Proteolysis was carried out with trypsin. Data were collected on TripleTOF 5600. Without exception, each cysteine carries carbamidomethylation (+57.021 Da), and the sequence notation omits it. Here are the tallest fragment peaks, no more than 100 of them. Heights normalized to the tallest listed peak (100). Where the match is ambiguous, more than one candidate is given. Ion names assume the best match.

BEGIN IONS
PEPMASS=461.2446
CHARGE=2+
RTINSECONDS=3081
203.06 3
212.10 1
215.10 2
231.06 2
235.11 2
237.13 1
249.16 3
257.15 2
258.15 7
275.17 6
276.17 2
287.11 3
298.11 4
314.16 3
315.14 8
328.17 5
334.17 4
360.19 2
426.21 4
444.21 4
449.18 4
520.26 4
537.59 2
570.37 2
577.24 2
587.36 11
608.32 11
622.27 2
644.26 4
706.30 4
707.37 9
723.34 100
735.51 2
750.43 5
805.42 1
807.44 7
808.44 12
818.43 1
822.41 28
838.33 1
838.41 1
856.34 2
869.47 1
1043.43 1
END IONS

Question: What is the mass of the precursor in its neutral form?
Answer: Subtract 1.00728 from the m/z and multiply the result by 2: 920.475 Da.

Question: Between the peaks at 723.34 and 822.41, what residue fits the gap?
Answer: The gap amounts to 99.07; the matching residue is valine (V) at residue mass 99.07.

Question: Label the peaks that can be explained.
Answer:
275.17 y(2) +QK
608.32 y(4) +FW
723.34 y(5) +D
822.41 y(6) +V
258.15 y(2)-NH3
449.18 internal DFW
577.24 internal DFWQ

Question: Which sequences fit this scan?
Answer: VVDFWQK (95%)